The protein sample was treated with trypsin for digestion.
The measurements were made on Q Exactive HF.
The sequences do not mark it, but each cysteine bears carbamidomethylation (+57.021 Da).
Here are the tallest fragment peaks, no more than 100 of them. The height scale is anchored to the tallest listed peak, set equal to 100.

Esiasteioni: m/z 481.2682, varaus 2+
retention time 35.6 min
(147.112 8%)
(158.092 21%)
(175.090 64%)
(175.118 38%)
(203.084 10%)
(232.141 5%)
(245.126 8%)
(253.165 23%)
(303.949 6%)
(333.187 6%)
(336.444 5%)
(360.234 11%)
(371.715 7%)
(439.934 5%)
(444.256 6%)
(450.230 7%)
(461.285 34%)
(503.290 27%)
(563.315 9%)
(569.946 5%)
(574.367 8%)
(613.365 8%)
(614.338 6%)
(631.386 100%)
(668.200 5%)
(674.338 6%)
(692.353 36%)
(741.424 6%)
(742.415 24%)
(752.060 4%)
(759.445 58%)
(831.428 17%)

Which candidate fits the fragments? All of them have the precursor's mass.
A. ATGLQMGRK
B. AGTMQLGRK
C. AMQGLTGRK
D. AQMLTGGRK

Pick C, AMQGLTGRK.

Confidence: 0.99
Identified fragments: y1+ (147.11); a2+ (175.09); b2+ (203.08); y3+ (360.23); y7-NH3++ (371.72); y4-NH3+ (444.26); y4+ (461.29); y5+ (574.37); y6+ (631.39); y7-NH3+ (742.42); y7+ (759.45)